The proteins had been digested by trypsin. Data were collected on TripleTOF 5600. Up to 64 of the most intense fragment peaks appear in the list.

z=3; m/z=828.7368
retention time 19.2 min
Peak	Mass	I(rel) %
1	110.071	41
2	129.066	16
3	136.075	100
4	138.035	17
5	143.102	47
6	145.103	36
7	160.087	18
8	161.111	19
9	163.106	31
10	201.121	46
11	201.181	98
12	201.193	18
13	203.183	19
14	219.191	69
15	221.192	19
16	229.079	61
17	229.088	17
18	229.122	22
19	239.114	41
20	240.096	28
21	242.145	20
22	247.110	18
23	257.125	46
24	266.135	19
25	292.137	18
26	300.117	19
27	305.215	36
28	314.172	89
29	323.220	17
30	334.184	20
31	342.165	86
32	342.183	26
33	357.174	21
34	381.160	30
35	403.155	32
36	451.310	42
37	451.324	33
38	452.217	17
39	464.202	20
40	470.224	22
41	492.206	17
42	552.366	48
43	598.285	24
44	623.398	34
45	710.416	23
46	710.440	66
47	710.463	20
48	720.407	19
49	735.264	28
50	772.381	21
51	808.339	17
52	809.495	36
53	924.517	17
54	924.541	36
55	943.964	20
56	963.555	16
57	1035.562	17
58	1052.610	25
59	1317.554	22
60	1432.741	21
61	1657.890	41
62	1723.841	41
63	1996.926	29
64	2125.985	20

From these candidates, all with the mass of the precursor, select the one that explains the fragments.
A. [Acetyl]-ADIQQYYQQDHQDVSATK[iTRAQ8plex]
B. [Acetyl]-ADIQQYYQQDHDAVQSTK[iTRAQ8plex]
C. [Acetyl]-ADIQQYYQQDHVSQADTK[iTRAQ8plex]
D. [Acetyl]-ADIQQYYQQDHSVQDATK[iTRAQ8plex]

Candidate A: [Acetyl]-ADIQQYYQQDHQDVSATK[iTRAQ8plex].

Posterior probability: 0.99
Fragment annotation:
110.071	immonium H
136.075	immonium Y
229.079	b2
257.125	internal QQ
305.215	tag ion
314.172	a3
342.165	b3
451.324	y1
452.217	b4-H2O
470.224	b4
552.366	y2
598.285	b5
623.398	y3
710.440	y4
772.381	y11-NH3^2+
809.495	y5
924.541	y6
943.964	y13^2+
1035.562	y7-NH3
1432.741	y10
1723.841	y12
2125.985	y15-NH3